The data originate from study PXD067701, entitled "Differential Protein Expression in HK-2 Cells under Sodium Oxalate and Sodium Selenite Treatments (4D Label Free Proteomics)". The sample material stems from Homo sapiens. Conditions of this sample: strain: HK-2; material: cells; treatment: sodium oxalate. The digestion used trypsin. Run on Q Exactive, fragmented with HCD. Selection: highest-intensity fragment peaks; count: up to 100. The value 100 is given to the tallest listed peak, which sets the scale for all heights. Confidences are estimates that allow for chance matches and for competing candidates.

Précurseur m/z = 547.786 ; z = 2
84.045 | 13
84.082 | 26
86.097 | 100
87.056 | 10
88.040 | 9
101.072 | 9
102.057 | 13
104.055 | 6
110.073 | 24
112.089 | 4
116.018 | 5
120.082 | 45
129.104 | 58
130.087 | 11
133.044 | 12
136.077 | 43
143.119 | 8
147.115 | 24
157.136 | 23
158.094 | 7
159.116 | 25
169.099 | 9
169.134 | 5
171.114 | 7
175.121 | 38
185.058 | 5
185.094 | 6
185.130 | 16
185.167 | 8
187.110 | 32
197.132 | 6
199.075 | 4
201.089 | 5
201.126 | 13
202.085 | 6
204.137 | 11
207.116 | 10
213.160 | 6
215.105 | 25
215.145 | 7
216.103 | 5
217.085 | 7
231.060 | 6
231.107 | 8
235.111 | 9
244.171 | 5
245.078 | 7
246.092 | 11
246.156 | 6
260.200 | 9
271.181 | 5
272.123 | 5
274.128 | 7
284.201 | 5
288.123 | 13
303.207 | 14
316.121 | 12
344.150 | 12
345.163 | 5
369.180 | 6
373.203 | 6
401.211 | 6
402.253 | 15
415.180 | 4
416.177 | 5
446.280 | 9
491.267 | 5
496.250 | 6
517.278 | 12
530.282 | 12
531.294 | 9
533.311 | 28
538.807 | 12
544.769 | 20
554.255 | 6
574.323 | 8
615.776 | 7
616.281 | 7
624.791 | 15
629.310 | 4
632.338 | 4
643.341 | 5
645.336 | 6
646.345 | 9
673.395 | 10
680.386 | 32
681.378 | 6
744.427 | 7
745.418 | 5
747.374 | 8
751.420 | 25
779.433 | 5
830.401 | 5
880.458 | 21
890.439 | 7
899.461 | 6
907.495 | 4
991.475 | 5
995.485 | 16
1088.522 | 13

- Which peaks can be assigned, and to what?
  86.10 → immonium L/I
120.08 → immonium F
175.12 → y1
680.39 → y6
187.11 → a2
533.31 → y5
215.11 → b2
751.42 → y7
880.46 → y8
995.49 → y9
84.05 → immonium E-H2O
102.06 → immonium E
344.15 → b3
446.28 → y4
88.04 → immonium D
158.09 → y1-NH3
246.16 → y2
112.09 → immonium R-NH3
415.18 → b4

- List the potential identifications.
  - VDEAFSSLAR (99%)

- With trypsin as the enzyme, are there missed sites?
  No site was missed.